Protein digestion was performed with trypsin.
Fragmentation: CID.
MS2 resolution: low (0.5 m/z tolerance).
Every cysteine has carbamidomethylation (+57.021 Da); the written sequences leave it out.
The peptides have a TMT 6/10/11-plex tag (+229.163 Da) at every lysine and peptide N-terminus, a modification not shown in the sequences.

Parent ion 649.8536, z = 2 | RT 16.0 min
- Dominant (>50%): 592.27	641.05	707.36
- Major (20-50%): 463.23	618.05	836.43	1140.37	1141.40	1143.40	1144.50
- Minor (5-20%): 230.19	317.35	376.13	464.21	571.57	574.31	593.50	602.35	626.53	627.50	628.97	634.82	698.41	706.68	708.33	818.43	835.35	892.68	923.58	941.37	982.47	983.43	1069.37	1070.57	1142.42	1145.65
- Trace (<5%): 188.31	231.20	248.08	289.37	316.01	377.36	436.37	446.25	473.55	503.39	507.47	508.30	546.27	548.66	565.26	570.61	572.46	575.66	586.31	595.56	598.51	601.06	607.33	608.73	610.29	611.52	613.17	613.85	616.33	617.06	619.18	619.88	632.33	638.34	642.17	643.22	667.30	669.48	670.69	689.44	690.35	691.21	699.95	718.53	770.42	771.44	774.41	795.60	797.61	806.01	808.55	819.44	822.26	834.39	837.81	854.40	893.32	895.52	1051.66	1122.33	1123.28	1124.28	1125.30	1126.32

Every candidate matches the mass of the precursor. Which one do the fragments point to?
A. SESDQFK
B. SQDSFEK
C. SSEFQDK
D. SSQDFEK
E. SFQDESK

(E)
A count of matched b and y ions gives 5 for A, 5 for B, 7 for C, 5 for D and 10 for E.

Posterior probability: 98%
Fragment matches:
317.35 b1
376.13 y1
463.23 y2
464.21 b2
574.31 b3-H2O or y3-H2O
592.27 y3 or b3
641.05 precursor-H2O²⁺
707.36 y4
708.33 y4 isotope
835.35 y5
836.43 b5
923.58 b6
982.47 y6
983.43 y6 isotope